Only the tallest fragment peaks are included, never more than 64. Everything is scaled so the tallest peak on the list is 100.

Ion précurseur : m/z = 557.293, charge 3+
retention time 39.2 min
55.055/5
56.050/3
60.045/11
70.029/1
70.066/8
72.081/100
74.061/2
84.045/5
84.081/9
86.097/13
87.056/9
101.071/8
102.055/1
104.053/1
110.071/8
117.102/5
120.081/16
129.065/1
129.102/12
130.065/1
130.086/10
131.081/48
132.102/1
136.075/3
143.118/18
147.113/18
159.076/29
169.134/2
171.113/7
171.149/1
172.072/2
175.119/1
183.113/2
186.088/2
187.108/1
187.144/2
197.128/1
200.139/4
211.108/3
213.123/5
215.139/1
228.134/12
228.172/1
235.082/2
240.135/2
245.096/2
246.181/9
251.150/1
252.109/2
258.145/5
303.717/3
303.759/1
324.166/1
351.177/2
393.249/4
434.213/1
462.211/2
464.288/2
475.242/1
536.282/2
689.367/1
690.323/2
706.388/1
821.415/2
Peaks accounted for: y1 = 147.113 | y1++ = 74.061 | y2 = 246.181 | y3 = 393.249 | y3++ = 197.128 | y4 = 464.288 | y6 = 706.388 | y7 = 821.415 | y9++ = 536.282 | b2 = 159.076 | b3 = 258.145 | y1-H2O = 129.102 | y1-NH3 = 130.086 | y2-H2O = 228.172 | y6-NH3 = 689.367 | b3-H2O = 240.135 | a1 = 60.045 | a2 = 131.081 | int AV-CO = 143.118 | int AV = 171.113 | int NA = 186.088 | int VQ-CO = 200.139 | int VQ = 228.134 | int HL = 251.150 | int NH = 252.109 | int VNH = 351.177 | Imm-V = 72.081 | Imm-Q-NH3 = 84.045 | Imm-K-NH3 = 84.081 | Imm-L/I = 86.097 | Imm-N = 87.056 | Imm-Q = 101.071 | Imm-H = 110.071 | Imm-F = 120.081
Call: SAVQVNHLDQNAFVK
Posterior probability: 0.99
Modified residues: none; Formula: C73H116N22O23; Calculated mass: 1668.8584 Da; Explained intensity: 85%; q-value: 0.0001

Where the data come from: The specimen is from Fructobacillus tropaeoli. Sample details: strain: CRL 2034; material: cell-free extract; medium: MRSf; time: 24 h growth; extract: size-exclusion chromatography selenium peak fraction, trypsin digest. Proteins were subjected to digestion with trypsin. Peptides were fragmented with HCD and the spectra were recorded on Q Exactive HF.